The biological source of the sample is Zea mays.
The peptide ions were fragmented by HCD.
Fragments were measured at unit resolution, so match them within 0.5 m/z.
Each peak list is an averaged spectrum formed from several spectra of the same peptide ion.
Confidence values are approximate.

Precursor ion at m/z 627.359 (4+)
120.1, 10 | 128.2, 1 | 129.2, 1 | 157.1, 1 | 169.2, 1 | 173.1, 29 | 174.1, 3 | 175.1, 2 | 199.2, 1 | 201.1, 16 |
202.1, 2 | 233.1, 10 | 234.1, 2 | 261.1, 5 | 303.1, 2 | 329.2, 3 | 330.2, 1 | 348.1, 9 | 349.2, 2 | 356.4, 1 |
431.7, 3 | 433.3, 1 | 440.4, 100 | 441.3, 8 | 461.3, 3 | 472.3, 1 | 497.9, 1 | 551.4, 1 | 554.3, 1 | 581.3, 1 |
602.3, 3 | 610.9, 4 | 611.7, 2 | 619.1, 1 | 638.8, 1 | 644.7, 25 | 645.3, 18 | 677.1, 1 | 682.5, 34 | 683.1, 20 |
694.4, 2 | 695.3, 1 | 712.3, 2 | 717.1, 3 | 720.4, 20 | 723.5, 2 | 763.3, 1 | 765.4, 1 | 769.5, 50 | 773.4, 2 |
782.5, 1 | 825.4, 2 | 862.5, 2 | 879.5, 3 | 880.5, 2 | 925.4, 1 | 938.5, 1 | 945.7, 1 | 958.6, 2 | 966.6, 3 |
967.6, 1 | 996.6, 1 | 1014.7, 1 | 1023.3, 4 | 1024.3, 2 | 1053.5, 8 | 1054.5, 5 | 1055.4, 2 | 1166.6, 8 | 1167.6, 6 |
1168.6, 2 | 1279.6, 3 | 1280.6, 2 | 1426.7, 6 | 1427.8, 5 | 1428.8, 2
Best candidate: TVFIIGATN[+0.9840]RPDIIDPALLRPGR
ID confidence: confident
Alternatives: none close
Bond coverage: 9 of 22
Fragment assignments:
ion	m/z
imm. F	120.1
a2	173.1
b2	201.1
y3	329.2
b3	348.1
y8^2	440.4
b4	461.3
y11^2	610.9
y18^3	645.3
y19^3	683.1
y13^2	717.1
y20^3	720.4
y21^3	769.5
y8	879.5
y8 M+1	880.5
b22^2	1166.6